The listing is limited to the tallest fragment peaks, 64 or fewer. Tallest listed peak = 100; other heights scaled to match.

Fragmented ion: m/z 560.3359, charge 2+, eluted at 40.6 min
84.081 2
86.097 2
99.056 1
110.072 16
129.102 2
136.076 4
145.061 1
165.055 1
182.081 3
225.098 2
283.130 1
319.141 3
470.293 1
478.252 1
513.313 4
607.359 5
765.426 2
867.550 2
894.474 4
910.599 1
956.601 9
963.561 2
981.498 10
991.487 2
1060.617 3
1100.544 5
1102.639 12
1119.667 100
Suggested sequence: RLKDVVRAY - 0.90
PTMs: none; Elemental formula: C50H86N16O13; Theoretical neutral mass: 1118.6560 Da; Intensity explained: 61%; Backbone bonds with an ion: 4 of 8; Protein: GRIP and coiled-coil domain-containing protein 1 (GCC1, Q96CN9); Residues: 34-42
Peak labels:
m/z 84.081: immonium K-NH3
m/z 86.097: immonium L/I
m/z 136.076: immonium Y
m/z 182.081: y1
m/z 513.313: b4
m/z 607.359: y5
m/z 867.550: b7
m/z 963.561: y8
m/z 1119.667: parent

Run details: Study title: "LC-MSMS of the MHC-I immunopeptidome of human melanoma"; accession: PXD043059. The analysed material came from Homo sapiens. Recorded for this sample: extract: MHC class I immunoprecipitated peptides. Prep note: protease digestion skipped. Mass spectrometer: orbitrap.